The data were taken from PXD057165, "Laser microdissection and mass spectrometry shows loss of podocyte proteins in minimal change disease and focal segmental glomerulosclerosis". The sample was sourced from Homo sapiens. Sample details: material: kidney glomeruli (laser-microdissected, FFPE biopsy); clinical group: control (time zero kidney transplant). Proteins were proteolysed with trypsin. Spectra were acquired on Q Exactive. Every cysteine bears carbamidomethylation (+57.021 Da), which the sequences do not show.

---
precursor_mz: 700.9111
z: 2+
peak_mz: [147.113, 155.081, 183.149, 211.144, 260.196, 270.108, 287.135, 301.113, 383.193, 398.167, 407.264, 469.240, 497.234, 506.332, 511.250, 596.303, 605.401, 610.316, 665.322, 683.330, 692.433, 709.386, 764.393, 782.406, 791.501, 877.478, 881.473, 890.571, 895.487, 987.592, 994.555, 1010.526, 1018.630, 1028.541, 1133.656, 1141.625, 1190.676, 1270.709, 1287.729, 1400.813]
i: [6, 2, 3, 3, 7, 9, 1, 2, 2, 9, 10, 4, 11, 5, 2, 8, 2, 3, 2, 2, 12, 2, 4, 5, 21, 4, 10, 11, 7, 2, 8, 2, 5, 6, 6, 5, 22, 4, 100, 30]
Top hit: IPGDQVVSVVFIK [confident]
PTMs: none
Molecular formula: C66H109N15O18
Matched intensity: 90%
Cleavages seen: 12 of 12
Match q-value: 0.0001
Source protein: Basement membrane-specific heparan sulfate proteoglycan core protein (HSPG2, P98160)
Taxon: Homo sapiens
Precursor neutral mass: 1399.808 Da
Residues whose order the peaks leave open: none
Interpreted peaks:
1287.729 y12
1400.813 parent
1190.676 y11
791.501 y7
692.433 y6
497.234 int PGDQV
890.571 y8
407.264 y3
398.167 int PGDQ
270.108 int PGD
596.303 int PGDQVV
994.555 b10
895.487 b9
260.196 y2
1133.656 y10
147.113 y1
506.332 y4
1018.630 y9
1141.625 b11
1270.709 y12-17
877.478 b9-18
183.149 a2
610.316 b6
211.144 b2
605.401 y5
383.193 b4
155.081 int PG
301.113 int GDQ
511.250 b5
709.386 b7